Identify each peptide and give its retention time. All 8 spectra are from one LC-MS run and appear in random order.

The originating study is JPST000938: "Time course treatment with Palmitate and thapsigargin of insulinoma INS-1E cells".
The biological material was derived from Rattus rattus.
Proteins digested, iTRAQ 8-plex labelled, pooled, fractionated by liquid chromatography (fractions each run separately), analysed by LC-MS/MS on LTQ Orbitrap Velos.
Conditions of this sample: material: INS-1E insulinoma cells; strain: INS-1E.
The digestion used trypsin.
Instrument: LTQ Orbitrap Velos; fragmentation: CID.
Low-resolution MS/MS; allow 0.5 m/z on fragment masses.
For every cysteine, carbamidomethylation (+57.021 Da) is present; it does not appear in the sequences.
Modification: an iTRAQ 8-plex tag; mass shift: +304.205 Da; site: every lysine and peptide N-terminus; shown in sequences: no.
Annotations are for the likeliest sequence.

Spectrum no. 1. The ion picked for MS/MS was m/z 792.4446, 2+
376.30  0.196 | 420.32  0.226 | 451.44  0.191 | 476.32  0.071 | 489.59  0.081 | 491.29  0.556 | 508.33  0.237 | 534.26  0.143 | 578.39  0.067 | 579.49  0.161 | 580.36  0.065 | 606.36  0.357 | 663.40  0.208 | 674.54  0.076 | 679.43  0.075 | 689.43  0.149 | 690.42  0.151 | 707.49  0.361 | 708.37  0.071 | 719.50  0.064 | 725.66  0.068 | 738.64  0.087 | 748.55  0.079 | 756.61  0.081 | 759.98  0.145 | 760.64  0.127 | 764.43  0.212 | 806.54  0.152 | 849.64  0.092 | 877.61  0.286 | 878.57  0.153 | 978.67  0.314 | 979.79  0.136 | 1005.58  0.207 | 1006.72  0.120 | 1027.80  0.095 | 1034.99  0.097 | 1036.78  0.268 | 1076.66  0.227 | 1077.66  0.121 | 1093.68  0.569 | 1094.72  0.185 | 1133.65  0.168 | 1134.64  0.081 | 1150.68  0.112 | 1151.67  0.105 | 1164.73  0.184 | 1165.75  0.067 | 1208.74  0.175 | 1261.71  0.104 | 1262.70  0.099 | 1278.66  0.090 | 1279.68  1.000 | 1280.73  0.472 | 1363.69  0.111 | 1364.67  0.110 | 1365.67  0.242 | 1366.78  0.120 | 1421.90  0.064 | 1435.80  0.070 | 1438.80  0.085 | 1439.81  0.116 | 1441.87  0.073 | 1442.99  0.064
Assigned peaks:
451.44,y1 +K
508.33,y2 +G
579.49,y3 +A
707.49,y4 +Q
877.61,y6 +VA
1093.68,y8 +SE
1208.74,y9 +D
376.30,b1 +A
491.29,b2 +D
578.39,b3 +S
806.54,b5 +EV
1005.58,b7 +AQ
1076.66,b8 +A
1133.65,b9 +G
689.43,b4-H2O
679.43,a4
690.42,y4-NH3 or b4-NH3
580.36,y3 isotope
708.37,y4 isotope
878.57,y6 isotope
1077.66,b8 isotope
1094.72,y8 isotope
1134.64,b9 isotope
Interpretation: ADSEVAQAGK (0.99)
Elution time: 14.5 minutes

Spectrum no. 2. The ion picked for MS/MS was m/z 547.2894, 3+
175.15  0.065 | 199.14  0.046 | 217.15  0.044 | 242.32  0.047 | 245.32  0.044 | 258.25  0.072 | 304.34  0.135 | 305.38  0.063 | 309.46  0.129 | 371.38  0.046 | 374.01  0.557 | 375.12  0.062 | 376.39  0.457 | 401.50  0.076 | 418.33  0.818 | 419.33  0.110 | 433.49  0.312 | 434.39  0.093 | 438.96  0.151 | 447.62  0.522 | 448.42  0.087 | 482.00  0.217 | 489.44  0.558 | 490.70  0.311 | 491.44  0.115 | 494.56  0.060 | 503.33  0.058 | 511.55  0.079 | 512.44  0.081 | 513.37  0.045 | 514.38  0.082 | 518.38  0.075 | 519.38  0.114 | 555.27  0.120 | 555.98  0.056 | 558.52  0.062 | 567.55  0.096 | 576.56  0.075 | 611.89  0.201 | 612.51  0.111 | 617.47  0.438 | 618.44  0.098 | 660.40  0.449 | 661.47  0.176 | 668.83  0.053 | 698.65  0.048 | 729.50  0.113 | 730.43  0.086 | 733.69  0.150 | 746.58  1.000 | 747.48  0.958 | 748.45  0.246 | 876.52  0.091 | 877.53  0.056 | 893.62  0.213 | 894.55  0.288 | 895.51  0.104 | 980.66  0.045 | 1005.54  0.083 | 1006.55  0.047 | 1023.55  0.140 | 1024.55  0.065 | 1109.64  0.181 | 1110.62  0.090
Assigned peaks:
175.15,y1 +R
304.34,y2 +E
418.33,y3 +N
660.40,y5 +EL
894.55,y7 +FS
1023.55,y8 +E
512.44,y8^2
576.56,y9^2 +Q
376.39,b1 +A
489.44,b2 +L
617.47,b3 +Q
309.46,b3^2
746.58,b4 +E
893.62,b5 +F
980.66,b6 +S
490.70,b6^2
1109.64,b7 +E
555.27,b7^2
611.89,b8^2 +L
733.69,b10^2 +NE
514.38,y4-NH3
1005.54,y8-H2O
503.33,y8-H2O^2
567.55,y9-H2O^2
482.00,b6-H2O^2
374.01,b4^2 or y6^2
447.62,b5^2 or y7^2
729.50,b4-NH3 or y6-H2O
876.52,y7-H2O or b5-NH3
419.33,y3 isotope
618.44,b3 isotope
661.47,y5 isotope
895.51,y7 isotope
1024.55,y8 isotope
1110.62,b7 isotope
Interpretation: ALQEFSELNER (0.99)
Elution time: 66.8 minutes

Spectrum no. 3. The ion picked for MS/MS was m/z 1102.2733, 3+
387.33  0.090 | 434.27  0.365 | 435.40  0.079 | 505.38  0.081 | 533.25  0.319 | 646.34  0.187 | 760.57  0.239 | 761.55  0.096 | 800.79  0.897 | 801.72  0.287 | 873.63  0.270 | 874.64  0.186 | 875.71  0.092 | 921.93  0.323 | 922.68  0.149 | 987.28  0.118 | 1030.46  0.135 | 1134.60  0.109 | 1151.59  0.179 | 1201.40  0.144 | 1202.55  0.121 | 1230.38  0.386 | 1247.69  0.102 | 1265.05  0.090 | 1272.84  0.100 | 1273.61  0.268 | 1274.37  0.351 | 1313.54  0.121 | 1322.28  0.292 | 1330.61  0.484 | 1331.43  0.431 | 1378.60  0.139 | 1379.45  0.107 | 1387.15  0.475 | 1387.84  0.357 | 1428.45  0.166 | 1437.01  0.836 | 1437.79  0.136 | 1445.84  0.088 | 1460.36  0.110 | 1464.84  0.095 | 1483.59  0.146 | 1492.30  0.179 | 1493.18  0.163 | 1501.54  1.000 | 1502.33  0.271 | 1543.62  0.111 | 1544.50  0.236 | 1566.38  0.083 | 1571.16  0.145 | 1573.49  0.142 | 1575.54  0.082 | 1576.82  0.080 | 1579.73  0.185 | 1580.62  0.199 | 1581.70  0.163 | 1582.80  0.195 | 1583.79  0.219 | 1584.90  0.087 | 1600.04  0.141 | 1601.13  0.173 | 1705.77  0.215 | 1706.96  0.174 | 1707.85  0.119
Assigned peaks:
387.33,y3 +VIR
873.63,y7
1600.04,y13
800.79,y13^2
921.93,y15^2 +IE
1201.40,y20^2
1273.61,y22^2 +SG
1330.61,y23^2 +N
1387.15,y24^2 +L
434.27,b1 +E
533.25,b2 +V
646.34,b3 +L
760.57,b4 +N
1134.60,b8
1247.69,b9 +L
1576.82,b12 +SEI
1705.77,b13 +E
1445.84,b11-H2O
505.38,a2
435.40,b1 isotope
761.55,b4 isotope
874.64,y7 isotope
1601.13,y13 isotope
1706.96,b13 isotope
Interpretation: EVLNSGTELSEIEPNVFLRPFLEVIR (0.99)
Elution time: 93.2 minutes

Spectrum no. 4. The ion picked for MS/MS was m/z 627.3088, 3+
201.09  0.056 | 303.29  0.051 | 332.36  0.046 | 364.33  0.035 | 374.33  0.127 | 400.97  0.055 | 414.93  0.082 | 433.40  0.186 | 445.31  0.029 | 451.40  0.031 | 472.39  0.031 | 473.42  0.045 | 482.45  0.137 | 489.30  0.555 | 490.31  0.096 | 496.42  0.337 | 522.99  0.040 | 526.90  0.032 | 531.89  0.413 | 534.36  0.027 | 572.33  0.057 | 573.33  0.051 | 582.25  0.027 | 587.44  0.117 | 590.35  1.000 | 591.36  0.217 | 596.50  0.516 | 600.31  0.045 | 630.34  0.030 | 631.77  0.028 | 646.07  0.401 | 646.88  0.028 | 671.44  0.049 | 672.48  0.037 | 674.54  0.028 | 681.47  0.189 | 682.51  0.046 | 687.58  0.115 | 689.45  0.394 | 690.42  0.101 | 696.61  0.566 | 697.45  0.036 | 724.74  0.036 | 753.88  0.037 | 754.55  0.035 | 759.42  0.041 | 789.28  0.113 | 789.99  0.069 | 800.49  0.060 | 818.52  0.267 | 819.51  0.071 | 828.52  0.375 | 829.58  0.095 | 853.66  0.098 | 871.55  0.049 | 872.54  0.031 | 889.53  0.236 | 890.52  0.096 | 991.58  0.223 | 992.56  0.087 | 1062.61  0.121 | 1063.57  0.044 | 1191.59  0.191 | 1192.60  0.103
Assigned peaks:
303.29,y2 +QR
374.33,y3 +A
489.30,y4 +D
590.35,y5 +T
689.45,y6 +V
818.52,y7 +E
889.53,y8 +A
445.31,y8^2
526.90,y9^2 +Y
600.31,y10^2 +F
433.40,b1 +Q
534.36,b2 +T
681.47,b3 +M[Oxidation]
828.52,b4 +F
414.93,b4^2
991.58,b5 +Y
496.42,b5^2
1062.61,b6 +A
531.89,b6^2
1191.59,b7 +E
596.50,b7^2
646.07,b8^2 +V
696.61,b9^2 +T
753.88,b10^2 +D
789.28,b11^2 +A
853.66,b12^2 +Q
472.39,y4-NH3
572.33,y5-H2O
671.44,y6-H2O
871.55,y8-H2O
522.99,b6-H2O^2
587.44,b7-H2O^2
687.58,b9-H2O^2
490.31,y4 isotope
591.36,y5 isotope
682.51,b3 isotope
690.42,y6 isotope
819.51,y7 isotope
829.58,b4 isotope
890.52,y8 isotope
992.56,b5 isotope
1063.57,b6 isotope
1192.60,b7 isotope
Interpretation: QTM[Oxidation]FYAEVTDAQR (0.99)
Elution time: 55.8 minutes

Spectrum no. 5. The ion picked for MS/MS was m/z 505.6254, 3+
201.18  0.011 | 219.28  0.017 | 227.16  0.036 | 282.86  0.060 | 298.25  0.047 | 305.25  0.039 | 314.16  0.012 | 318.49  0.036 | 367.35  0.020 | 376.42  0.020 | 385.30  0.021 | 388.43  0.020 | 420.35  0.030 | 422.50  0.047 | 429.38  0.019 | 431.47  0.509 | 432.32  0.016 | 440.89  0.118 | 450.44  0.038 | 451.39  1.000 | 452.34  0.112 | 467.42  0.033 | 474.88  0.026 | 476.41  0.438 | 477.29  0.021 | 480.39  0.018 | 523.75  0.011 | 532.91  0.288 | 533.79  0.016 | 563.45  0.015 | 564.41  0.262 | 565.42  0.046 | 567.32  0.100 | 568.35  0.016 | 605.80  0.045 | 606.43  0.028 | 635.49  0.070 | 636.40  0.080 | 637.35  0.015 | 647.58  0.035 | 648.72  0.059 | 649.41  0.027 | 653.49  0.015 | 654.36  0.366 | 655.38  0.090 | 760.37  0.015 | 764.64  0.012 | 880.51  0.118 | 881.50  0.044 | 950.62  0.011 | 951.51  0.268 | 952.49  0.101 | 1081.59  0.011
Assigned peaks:
451.39,y1 +K
564.41,y2 +L
282.86,y2^2
635.49,y3 +A
318.49,y3^2
431.47,y5^2 +PE
474.88,y6^2 +S
420.35,b1 +D
567.32,b2 +F
654.36,b3 +S
880.51,b5 +PE
440.89,b5^2
951.51,b6 +A
476.41,b6^2
532.91,b7^2 +L
636.40,b3-H2O
467.42,b6-H2O^2
452.34,y1 isotope
565.42,y2 isotope
568.35,b2 isotope
637.35,b3-H2O isotope
655.38,b3 isotope
881.50,b5 isotope
952.49,b6 isotope
Interpretation: DFSPEALK (0.99)
Elution time: 55.9 minutes

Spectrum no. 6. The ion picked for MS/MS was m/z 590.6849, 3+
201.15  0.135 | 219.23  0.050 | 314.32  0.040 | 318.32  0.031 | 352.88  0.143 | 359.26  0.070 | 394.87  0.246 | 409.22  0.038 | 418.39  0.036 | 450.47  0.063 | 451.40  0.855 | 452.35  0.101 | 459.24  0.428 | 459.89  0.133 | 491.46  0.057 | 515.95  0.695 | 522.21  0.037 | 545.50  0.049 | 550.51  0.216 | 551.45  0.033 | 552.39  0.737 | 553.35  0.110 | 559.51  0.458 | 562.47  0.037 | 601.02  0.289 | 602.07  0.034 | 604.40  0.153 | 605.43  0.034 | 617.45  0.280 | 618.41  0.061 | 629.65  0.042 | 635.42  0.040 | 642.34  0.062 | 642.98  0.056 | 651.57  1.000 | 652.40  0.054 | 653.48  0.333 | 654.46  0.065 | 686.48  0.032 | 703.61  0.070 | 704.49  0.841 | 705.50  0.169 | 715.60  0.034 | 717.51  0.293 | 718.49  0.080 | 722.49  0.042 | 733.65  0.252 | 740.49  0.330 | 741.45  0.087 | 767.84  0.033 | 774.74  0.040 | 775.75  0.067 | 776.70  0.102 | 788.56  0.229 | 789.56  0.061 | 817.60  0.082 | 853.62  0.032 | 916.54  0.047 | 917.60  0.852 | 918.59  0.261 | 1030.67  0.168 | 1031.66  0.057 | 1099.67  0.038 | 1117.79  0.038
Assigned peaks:
451.40,y1 +K
552.39,y2 +T
653.48,y3 +T
740.49,y4 +S
853.62,y5 +L
491.46,b2 +DA
604.40,b3 +L
717.51,b4 +L
788.56,b5 +A
394.87,b5^2
917.60,b6 +E
459.24,b6^2
1030.67,b7 +L
515.95,b7^2
1117.79,b8 +S
559.51,b8^2
635.42,y3-H2O
722.49,y4-H2O
450.47,b6-H2O^2
1099.67,b8-H2O
550.51,b8-H2O^2
601.02,b9-H2O^2
651.57,b10-H2O^2
452.35,y1 isotope
553.35,y2 isotope
605.43,b3 isotope
654.46,y3 isotope
718.49,b4 isotope
741.45,y4 isotope
789.56,b5 isotope
918.59,b6 isotope
1031.66,b7 isotope
Interpretation: DALLAELSTTK (0.99)
Elution time: 71.2 minutes

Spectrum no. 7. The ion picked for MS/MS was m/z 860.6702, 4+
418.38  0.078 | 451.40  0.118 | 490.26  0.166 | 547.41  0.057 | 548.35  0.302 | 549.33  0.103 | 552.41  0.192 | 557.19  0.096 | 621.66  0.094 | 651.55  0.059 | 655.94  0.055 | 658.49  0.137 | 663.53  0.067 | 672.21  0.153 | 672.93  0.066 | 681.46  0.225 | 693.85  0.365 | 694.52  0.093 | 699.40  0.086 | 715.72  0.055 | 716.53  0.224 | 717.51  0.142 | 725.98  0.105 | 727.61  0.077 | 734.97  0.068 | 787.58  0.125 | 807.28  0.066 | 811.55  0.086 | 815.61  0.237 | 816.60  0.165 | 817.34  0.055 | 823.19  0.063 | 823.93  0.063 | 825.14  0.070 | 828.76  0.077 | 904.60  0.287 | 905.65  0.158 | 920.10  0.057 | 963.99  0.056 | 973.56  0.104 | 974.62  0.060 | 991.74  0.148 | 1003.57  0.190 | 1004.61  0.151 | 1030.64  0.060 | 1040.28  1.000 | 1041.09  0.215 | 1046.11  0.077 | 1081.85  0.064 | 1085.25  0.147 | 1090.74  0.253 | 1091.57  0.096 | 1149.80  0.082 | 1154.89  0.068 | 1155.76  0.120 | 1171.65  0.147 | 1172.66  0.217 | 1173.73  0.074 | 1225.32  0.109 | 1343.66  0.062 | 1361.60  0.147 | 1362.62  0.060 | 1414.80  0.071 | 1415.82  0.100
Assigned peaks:
451.40,y1 +K
552.41,y2 +T
651.55,y3 +V
811.55,y4 +C
991.74,y15^2
1040.28,y16^2 +P
693.85,y16^3
1090.74,y17^2 +T
727.61,y17^3
823.19,y20^3 +GTE
490.26,b3 +GGA
658.49,b5 +PA
787.58,b6 +E
973.56,b8 +GE
1030.64,b9 +G
1361.60,b12 +TET
1085.25,b20^2
1149.80,b21^2 +E
1225.32,y20-H2O^2
1343.66,b12-H2O
974.62,b8 isotope
1362.62,b12 isotope
Interpretation: GGAPAEGEGTETPPEASRAVENGCCVTK (0.99)
Elution time: 45.1 minutes

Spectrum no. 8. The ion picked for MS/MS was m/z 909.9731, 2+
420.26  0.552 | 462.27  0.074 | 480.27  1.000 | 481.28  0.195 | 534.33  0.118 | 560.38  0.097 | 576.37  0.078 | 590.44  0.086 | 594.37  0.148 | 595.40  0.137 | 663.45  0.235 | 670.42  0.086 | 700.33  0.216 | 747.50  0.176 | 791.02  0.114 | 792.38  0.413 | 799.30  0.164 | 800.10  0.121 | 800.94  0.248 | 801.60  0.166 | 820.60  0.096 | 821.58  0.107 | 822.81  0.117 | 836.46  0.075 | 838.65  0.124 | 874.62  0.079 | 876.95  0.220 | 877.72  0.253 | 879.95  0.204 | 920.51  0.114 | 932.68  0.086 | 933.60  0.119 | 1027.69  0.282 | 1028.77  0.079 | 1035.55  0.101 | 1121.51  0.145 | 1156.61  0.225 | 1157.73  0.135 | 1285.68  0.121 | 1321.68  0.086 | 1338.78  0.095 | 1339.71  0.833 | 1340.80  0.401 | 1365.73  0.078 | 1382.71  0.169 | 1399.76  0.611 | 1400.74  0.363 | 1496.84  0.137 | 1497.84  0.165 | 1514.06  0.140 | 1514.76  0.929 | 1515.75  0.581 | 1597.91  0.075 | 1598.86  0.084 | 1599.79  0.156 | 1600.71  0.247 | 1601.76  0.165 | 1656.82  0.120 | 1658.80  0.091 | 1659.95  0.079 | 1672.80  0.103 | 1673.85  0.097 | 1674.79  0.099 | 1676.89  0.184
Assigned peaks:
480.27,y4
1027.69,y6 +KD
1156.61,y7 +E
1285.68,y8 +E
1399.76,y9 +N
700.33,y9^2
420.26,b1 +D
534.33,b2 +N
663.45,b3 +E
792.38,b4 +E
1339.71,b6 +KD
670.42,b6^2
1497.84,b8 +SA
462.27,y4-H2O
1382.71,y9-NH3
1321.68,b6-H2O
481.28,y4 isotope
1028.77,y6 isotope
1157.73,y7 isotope
1340.80,b6 isotope
1400.74,y9 isotope
Interpretation: DNEEKDSAFR (0.99)
Elution time: 15.2 minutes